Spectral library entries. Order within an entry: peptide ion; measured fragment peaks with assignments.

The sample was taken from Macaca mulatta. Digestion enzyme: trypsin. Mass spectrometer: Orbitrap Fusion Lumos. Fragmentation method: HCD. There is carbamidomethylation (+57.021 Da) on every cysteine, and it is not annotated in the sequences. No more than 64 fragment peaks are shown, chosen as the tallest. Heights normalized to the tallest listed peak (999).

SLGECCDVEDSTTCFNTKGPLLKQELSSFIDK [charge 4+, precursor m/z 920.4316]
173.129;999 a2,
178.065;102,
178.204;194,
178.223;143,
187.072;96 internal GE,
187.108;107,
201.124;327 b2,
213.125;63,
258.146;168 b3,
262.141;202 y2,
276.065;110 internal CD,
321.071;95 internal CC,
347.103;177 internal GEC,
375.136;76 internal CDV,
387.191;84 b4,
436.098;241 internal CCD,
507.172;75,
522.295;65 y4,
535.169;93 internal CCDV,
547.125;58,
609.327;59 y5,
696.357;139 y6,
721.229;61,
787.944;93 y14^2,
809.447;97 y7,
821.477;116,
822.278;71 b7,
824.132;56,
824.644;62,
839.438;63,
852.494;85,
877.120;64 y23^3,
914.124;66,
914.476;70,
938.487;146 y8,
953.486;90,
959.545;80 y17^2,
960.041;104 y17^2+i,
991.489;56 y26^3,
991.837;60,
1033.572;92,
1039.166;58,
1045.174;138,
1048.529;58 y9-H2O,
1049.525;103 y9-NH3,
1066.548;226 y9,
1098.518;191,
1099.499;65,
1105.097;61,
1113.089;126 y19^2,
1113.589;190 y19^2+i,
1163.612;181 y20^2,
1194.636;111 y10,
1214.144;80 y21^2,
1257.649;143 y22^2,
1306.658;71 y23-NH3^2,
1315.159;146 y23^2,
1315.673;264,
1370.713;59,
1371.190;74 y24-NH3^2,
1379.695;168 y24^2,
1429.728;98,
1486.739;81 y26^2,
1574.886;132 y14
Confidence in the match: near certain, 99%

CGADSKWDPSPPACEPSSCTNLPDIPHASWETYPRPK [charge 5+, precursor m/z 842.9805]
178.203;92,
178.223;80,
185.092;75 internal PS,
200.139;39,
213.087;101 internal DP,
216.097;47 internal TN,
218.059;49 b2,
235.120;93 internal PH,
254.113;49,
266.150;49 internal PPA,
289.098;75 b3,
326.171;79 internal LPD,
404.124;51 b4,
426.181;44 internal PPAC,
491.154;38 b5,
497.320;115 y4,
544.218;39 b10-NH3^2,
552.725;112 b10^2,
555.225;174 internal PPACE,
592.244;41 b11-H2O^2,
598.638;52 y15^3,
601.247;63 b11^2,
619.253;53 b6,
647.248;44 internal PSSCTN,
657.778;75,
660.382;46 y5,
685.296;68 b13^2,
686.323;47,
686.851;50,
701.320;47,
734.872;344 y12^2,
739.310;83,
760.330;66,
761.434;79 y6,
791.414;169 y13^2,
805.336;42 b7,
821.340;49,
829.834;97 b15^2,
852.081;100,
890.471;60 y7,
897.453;780 y15^2,
897.955;999 y15^2+i,
920.359;211 b8,
953.999;108 y16^2,
1011.019;83 y17^2,
1011.514;133 y17^2+i,
1036.818;40,
1061.536;85 y18^2,
1069.408;52,
1076.545;54 y8,
1086.437;139 b10-H2O,
1104.443;448 b10,
1141.563;51 y19^2,
1153.467;56,
1163.591;147 y9,
1185.564;51,
1201.473;75,
1229.080;53,
1234.621;119 y10,
1277.112;38 y22^2,
1371.661;48 y11,
1468.738;236 y12,
1793.910;50 y15,
1794.886;47
Confidence in the match: near certain, 99%

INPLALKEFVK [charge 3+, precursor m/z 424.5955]
120.081;74 immonium F,
124.075;35,
129.102;302 y1-H2O,
130.086;186 y1-NH3,
141.102;97,
147.113;311 y1,
155.118;45,
157.134;66 internal LA-CO,
167.082;35,
178.205;217,
178.224;132,
183.113;441,
183.130;57,
183.149;785 internal PL-CO,
184.107;38 internal NP-CO,
185.129;43 internal LA,
195.076;53,
200.140;130 a2,
211.108;212 b2-NH3,
211.144;337 internal PL,
212.104;80 internal NP,
228.134;272 b2,
231.098;31,
246.182;91 y2,
266.151;39,
282.182;253 internal PLA,
307.177;41 b3-H2O,
308.161;123 b3-NH3,
325.187;124 b3,
348.887;46 y9^3,
367.272;46,
375.550;155,
379.199;56,
382.239;37 y6^2,
393.250;134 y3,
395.265;45 internal PLAL,
396.222;53 internal NPLA,
405.212;35 internal KEF,
409.589;32,
417.759;147 y7^2,
435.774;62,
442.266;33 internal ALKE,
474.301;195 y8^2,
504.283;144 y4-H2O,
513.826;37 y9-H2O^2,
516.329;44,
522.292;198 y4,
522.827;664 y9^2,
571.333;72 y10-NH3^2,
579.849;124 y10^2,
584.944;33,
589.338;66,
629.409;47,
650.389;235 y5,
660.404;70,
688.405;100,
702.410;34,
763.471;324 y6,
799.472;73,
801.486;48,
834.509;999 y7,
898.541;72,
947.591;345 y8,
1028.578;35
Confidence in the match: near certain, 99%